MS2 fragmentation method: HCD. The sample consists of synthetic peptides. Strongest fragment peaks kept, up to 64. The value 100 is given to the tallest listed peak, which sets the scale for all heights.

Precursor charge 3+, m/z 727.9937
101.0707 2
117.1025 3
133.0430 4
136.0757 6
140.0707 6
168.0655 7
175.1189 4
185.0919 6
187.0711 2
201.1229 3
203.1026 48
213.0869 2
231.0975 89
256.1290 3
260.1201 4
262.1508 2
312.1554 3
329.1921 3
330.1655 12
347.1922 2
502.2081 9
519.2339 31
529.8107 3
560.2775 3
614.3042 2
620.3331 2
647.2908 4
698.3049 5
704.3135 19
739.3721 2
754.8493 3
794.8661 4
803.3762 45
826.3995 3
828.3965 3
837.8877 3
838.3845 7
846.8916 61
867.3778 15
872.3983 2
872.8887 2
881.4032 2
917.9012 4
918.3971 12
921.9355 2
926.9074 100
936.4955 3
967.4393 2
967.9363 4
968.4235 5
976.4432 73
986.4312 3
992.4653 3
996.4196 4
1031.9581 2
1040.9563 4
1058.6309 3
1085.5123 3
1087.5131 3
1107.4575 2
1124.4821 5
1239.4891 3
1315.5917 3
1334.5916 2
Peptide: TEVC(+57.02)SPLRDQEYGQPC(+57.02)SR - 99%
Modifications: carbamidomethylation on C4 and carbamidomethylation on C16
Elemental formula: C88H140N28O33S2
Calculated mass: 2180.9579 Da
Explained intensity: 88%
Backbone bonds with an ion: 15 of 17
Observed mass: 2180.959 Da
Order taken from the database: R8-D9, P15-C16
Interpreted peaks: 101.0707 = immonium Q | 133.0430 = immonium C(cam) | 136.0757 = immonium Y | 175.1189 = y1 | 185.0919 = int SP | 203.1026 = a2 | 213.0869 = b2-H2O | 231.0975 = b2 | 260.1201 = y4^2 | 262.1508 = y2 | 312.1554 = b3-H2O | 330.1655 = b3 | 502.2081 = y4-NH3 | 519.2339 = y4 | 647.2908 = y5 | 698.3049 = y11^2 | 704.3135 = y6 | 739.3721 = int PLRDQE | 754.8493 = y12^2 | 794.8661 = y13-NH3^2 | 803.3762 = y13^2 | 837.8877 = y14-H2O^2 | 838.3845 = y14-NH3^2 | 846.8916 = y14^2 | 867.3778 = y7 | 917.9012 = y15-H2O^2 | 918.3971 = y15-NH3^2 | 926.9074 = y15^2 | 967.4393 = y16-H2O^2 | 967.9363 = y16-NH3^2 | 976.4432 = y16^2 | 996.4196 = y8 | 1031.9581 = y17-H2O^2 | 1040.9563 = y17^2 | 1107.4575 = y9-NH3 | 1124.4821 = y9 | 1315.5917 = b11